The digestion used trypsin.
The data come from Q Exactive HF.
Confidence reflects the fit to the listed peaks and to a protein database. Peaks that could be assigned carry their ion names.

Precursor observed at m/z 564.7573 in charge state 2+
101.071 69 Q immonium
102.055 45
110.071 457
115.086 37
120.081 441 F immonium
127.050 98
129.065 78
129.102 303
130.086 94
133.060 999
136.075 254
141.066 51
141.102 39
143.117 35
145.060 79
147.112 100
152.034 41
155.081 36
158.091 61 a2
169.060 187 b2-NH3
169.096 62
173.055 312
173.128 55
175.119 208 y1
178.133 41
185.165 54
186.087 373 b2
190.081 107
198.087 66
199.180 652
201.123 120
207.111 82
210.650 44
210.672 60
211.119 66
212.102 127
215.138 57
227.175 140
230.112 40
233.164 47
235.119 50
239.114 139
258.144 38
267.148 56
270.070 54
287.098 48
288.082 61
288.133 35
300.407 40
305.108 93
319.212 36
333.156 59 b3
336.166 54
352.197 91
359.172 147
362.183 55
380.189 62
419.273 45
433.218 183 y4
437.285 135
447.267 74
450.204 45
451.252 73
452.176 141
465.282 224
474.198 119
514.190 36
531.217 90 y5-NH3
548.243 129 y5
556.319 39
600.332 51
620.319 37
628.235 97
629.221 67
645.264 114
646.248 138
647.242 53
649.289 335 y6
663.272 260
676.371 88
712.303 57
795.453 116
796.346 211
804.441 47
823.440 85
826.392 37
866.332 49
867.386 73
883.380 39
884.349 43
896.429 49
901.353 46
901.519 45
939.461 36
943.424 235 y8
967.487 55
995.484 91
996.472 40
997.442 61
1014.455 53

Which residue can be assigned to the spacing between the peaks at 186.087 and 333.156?
The residue mass of phenylalanine (F) is 147.068, which matches the gap of 147.069.

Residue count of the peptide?
Number of residues: 10.

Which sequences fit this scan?
* GQFFTDSNGR (confidence 99%)

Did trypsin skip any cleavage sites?
No.

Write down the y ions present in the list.
y1, y4, y5, y6 and y8.

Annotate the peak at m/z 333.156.
m/z: 333.156 | Ion: b3 | Description: the first 3 residues (GQF), charge 1+

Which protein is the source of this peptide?
Lysosomal alpha-mannosidase (Man2b1, O09159), residues 742 to 751.